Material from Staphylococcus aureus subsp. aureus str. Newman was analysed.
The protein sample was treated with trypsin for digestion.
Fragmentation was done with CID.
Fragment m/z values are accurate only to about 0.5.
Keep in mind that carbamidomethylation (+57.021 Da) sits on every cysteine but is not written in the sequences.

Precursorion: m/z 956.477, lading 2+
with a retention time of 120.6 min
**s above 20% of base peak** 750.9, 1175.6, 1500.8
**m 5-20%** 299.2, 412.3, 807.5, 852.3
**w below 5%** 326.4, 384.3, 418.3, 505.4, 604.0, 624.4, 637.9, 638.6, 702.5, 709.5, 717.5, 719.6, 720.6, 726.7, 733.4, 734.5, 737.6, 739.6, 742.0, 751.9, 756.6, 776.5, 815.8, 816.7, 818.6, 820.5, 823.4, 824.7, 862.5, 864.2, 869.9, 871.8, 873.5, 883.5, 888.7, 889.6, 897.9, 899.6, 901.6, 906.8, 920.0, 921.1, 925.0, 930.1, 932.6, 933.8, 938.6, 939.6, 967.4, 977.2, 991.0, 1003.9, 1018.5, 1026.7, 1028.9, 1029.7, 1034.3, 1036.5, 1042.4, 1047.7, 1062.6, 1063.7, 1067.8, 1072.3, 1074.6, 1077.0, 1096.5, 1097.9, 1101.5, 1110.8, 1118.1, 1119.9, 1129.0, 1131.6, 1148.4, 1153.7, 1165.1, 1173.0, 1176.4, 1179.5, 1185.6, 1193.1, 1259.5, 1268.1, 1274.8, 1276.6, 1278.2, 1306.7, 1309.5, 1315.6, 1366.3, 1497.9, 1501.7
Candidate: ANLIPEVPSEEDLSWGR, 0.99
Mods: none | Calculated mass: 1910.9374 Da | Matched intensity: 62% | Bonds covered: 6 of 16 | Protein match: Glutamate--tRNA ligase (gltX, A6QEI0) | Residues: 348-364 | Residues the ladder does not order: A1-L3, P5-E6, P8-E10, D12-R17
Fragment ions:
b3 299.2
a4 384.3
b4 412.3
y11 2+ 637.9
b7-NH3 720.6
y6 733.4
b7 737.6
y13 2+ 750.9
y14 2+ 807.5
y7 862.5
y10 1175.6
y11 1274.8
y13 1500.8
y13 isotope 1501.7